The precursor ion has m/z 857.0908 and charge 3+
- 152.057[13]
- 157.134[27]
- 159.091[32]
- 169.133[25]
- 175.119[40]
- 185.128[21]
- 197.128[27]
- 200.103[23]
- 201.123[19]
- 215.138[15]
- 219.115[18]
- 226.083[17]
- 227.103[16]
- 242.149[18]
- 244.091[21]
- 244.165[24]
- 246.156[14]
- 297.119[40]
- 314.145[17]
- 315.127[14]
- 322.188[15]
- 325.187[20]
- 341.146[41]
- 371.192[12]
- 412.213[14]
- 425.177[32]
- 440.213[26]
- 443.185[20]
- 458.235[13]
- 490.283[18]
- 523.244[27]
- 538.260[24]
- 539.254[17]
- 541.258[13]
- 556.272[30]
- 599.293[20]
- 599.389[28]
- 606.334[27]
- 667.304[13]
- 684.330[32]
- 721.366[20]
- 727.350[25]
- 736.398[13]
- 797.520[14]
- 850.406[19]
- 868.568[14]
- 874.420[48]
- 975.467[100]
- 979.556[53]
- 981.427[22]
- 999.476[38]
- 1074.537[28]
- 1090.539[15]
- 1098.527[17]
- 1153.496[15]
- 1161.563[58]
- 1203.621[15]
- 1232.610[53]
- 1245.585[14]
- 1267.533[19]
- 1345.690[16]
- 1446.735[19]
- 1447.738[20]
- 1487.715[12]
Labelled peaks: 157.134 is internal LA-CO; 175.119 is y_1; 185.128 is internal LA; 197.128 is internal TL-H2O; 200.103 is internal AQ; 201.123 is internal VT; 215.138 is internal TL; 226.083 is b_2-H2O; 227.103 is internal PE; 242.149 is internal QI; 244.091 is b_2; 297.119 is b_3-H2O; 314.145 is internal NAQ; 315.127 is b_3; 322.188 is y_2; 341.146 is internal PEN; 425.177 is b_4-H2O; 440.213 is internal PENV; 443.185 is b_4; 538.260 is b_5-H2O; 541.258 is internal PENVT; 556.272 is b_5; 599.293 is y_4; 667.304 is b_6-NH3; 684.330 is b_6; 727.350 is y_5; 874.420 is y_6; 975.467 is y_7; 1074.537 is y_8; 1161.563 is y_9; 1232.610 is y_10; 1345.690 is y_11; 1446.735 is y_12; 1447.738 is y_12 iso1
Best candidate: ENAQIQPENVTLASVTFQNYFR
P(correct): 99%
Close rivals: none close
Modified residues: none; Formula: C114H173N31O37; Monoisotopic mass: 2568.2609 Da; Mass error: -4.0 ppm; Explained intensity: 61%; Backbone bonds with an ion: 16 of 21; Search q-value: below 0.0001; Organism: Ruegeria pomeroyi; Neutral mass: 2568.251 Da; Order not shown by the fragments: E1-N2, P7-V10, N19-Y20
Probably mixed in: VIDGFMAQTGDVANGDMEDGFNIR, charge 3, m/z 858.05; its peaks: 606.334 is y_5; 721.366 is y_6; 850.406 is y_7; 1153.496 is y_10; 1267.533 is y_11

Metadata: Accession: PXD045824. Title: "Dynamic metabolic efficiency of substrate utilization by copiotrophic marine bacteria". Organisms in this study: Alteromonas macleodii and Ruegeria pomeroyi DSS-3. The protease here was trypsin. Recorded on Orbitrap Fusion.